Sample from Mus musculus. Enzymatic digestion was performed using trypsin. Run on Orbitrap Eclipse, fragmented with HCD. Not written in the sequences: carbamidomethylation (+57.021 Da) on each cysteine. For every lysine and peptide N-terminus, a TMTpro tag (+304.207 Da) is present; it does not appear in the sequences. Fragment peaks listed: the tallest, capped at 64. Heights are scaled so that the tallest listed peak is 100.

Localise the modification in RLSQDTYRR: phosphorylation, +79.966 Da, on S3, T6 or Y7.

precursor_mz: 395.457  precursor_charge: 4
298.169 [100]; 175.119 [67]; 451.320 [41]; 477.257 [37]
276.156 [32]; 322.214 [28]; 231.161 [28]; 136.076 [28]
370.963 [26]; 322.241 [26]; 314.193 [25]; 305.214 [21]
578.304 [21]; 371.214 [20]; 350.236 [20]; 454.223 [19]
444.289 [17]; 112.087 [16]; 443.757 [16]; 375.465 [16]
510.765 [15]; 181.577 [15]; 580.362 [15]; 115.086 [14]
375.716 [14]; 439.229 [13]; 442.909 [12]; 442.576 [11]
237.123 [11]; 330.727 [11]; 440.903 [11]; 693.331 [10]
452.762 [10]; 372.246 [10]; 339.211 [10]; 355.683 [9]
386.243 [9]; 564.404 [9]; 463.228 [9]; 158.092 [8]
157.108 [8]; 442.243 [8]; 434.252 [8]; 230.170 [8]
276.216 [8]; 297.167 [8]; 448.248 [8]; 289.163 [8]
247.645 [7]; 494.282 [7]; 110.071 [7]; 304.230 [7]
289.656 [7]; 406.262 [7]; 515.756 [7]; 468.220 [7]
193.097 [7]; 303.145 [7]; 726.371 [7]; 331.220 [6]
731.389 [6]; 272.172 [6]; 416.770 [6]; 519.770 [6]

Site assignment: S3 (RLS[+79.9663]QDTYRR). Modification at S3 explains y4^2+ at 298.169 and y5^2+ at 355.683; modification at T6 does not. y3^2+ at 247.645, y4^2+ at 298.169 and y5^2+ at 355.683 will fit S3 but will not fit Y7.

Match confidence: almost certain, 99%
Fragment annotation: {"112.087": "immonium R-NH3", "136.076": "immonium Y", "157.108": "y1-H2O", "158.092": "y1-NH3", "175.119": "y1", "231.161": "b1^2+", "247.645": "y3^2+", "289.163": "y4-H2O^2+", "289.656": "y4-NH3^2+", "298.169": "y4^2+", "305.214": "tag ion", "314.193": "y2-NH3", "322.214": "b3-H3PO4^2+", "331.220": "y2", "355.683": "y5^2+", "370.963": "precursor-H3PO4^4+", "371.214": "precursor-H3PO4^4+ isotope", "386.243": "b4-H3PO4^2+", "443.757": "b5-H3PO4^2+", "454.223": "y7-H3PO4^2+", "477.257": "y3-NH3", "494.282": "y3", "510.765": "y8-H3PO4^2+", "578.304": "y4-NH3", "693.331": "y5-NH3"}